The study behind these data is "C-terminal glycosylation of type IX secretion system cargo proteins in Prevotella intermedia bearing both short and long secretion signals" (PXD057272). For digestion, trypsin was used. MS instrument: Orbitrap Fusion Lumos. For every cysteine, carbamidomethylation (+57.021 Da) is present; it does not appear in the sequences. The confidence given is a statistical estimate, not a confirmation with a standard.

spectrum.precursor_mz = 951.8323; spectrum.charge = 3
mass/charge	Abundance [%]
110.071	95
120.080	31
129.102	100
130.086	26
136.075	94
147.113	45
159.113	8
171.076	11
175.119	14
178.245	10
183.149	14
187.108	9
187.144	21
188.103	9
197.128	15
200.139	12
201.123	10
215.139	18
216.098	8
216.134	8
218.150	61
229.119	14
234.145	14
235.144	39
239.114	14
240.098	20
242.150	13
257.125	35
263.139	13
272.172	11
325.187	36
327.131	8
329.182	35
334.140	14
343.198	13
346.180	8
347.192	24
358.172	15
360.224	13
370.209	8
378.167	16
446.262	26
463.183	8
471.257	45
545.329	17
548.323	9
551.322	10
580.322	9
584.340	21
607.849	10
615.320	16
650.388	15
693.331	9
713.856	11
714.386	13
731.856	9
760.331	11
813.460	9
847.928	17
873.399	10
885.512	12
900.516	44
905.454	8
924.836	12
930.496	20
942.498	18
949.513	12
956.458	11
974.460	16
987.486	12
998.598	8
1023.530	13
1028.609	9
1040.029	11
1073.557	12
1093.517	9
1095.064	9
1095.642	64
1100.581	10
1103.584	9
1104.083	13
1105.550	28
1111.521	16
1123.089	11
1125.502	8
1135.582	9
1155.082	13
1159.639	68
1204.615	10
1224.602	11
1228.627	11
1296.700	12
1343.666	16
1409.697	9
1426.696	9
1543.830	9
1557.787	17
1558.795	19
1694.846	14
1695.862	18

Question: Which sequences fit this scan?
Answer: LTQQIKDCIQDTLHPLGTM(ox)VVVEAK
Confidence in the match: confident, 99%
Alternative assignments: none in contention

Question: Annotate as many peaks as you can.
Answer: 110.07 (imm. H) | 129.10 (y1-H2O) | 130.09 (y1-NH3) | 147.11 (y1) | 187.14 (a2) | 197.13 (b2-H2O) | 200.14 (y2-H2O) | 201.12 (y2-NH3) | 215.14 (b2) | 218.15 (y2) | 229.12 (internal-VE) | 242.15 (internal-QI) | 257.13 (internal-QQ) | 325.19 (b3-H2O) | 329.18 (y3-H2O) | 343.20 (b3) | 346.18 (internal-M(ox)VV) | 347.19 (y3) | 358.17 (internal-TQQ) | 370.21 (internal-QQI) | 446.26 (y4) | 471.26 (b4) | 545.33 (y5) | 548.32 (y11-CH4SO^2) | 580.32 (y11^2) | 584.34 (b5) | 615.32 (internal-PLGTM(ox)V) | 713.86 (b12-H2O^2) | 847.93 (b14^2) | 930.50 (precursor-CH4SO^3) | 949.51 (y9) | 987.49 (b8) | 1023.53 (b18-NH3^2) | 1095.64 (y11-CH4SO) | 1100.58 (b9) | 1103.58 (y20-CH4SO^2) | 1104.08 (y20-CH4SO^2 iso1) | 1105.55 (b19^2) | 1135.58 (y20^2) | 1155.08 (b20^2) | 1159.64 (y11) | 1204.62 (b21^2) | 1228.63 (b10) | 1296.70 (y12) | 1343.67 (b11) | 1426.70 (b12-H2O) | 1557.79 (b13) | 1558.80 (b13 iso1) | 1694.85 (b14) | 1695.86 (b14 iso1)

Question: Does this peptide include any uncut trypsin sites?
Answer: Count: 1. Location: after K6.

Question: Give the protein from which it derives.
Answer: GTP cyclohydrolase 1 (folE, A0A0T7ANB3), residues 128 to 152.